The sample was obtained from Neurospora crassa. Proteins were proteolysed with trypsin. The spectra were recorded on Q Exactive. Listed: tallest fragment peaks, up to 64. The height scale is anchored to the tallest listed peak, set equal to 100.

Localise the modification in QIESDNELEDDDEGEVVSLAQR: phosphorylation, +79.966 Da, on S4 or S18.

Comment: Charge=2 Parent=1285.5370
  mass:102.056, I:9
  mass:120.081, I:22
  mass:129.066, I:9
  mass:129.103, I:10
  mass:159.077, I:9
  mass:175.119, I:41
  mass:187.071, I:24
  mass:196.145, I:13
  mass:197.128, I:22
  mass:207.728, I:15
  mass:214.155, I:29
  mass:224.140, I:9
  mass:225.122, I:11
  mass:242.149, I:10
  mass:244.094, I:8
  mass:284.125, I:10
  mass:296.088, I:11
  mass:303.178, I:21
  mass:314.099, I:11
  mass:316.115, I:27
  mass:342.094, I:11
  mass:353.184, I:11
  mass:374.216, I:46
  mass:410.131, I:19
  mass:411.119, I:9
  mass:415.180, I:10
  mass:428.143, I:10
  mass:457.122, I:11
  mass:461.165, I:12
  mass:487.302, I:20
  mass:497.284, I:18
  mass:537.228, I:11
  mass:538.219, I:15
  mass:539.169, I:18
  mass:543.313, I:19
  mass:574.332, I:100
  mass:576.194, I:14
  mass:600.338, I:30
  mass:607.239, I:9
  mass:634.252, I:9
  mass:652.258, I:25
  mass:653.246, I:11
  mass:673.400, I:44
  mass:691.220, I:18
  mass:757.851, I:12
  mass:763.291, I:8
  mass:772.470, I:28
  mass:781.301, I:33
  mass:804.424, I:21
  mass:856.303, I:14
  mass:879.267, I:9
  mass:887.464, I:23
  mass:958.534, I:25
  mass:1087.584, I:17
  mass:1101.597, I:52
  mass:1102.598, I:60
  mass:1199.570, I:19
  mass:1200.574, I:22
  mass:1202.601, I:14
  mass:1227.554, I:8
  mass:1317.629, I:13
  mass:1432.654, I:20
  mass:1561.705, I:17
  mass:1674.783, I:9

Localization to S4 is in line with y5 at 574.332, y6 at 673.400 and y7 at 772.470; localization to S18 is not. Position of the modification: S4. Written out: QIES[Phospho]DNELEDDDEGEVVSLAQR.

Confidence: confident
Annotation: y1 = 175.119 | y2 = 303.178 | y3 = 374.216 | y4 = 487.302 | y5 = 574.332 | y6 = 673.400 | y7 = 772.470 | y9 = 958.534 | y10 = 1087.584 | y11 = 1202.601 | y12 = 1317.629 | y13 = 1432.654 | y14 = 1561.705 | y15 = 1674.783 | b2 = 242.149 | b2-H2O = 224.140 | b2-NH3 = 225.122 | b3-H2O = 353.184 | a2 = 214.155 | int. EGE = 316.115 | int. IES[Phospho] = 410.131 | int. EGEV = 415.180 | Imm-E = 102.056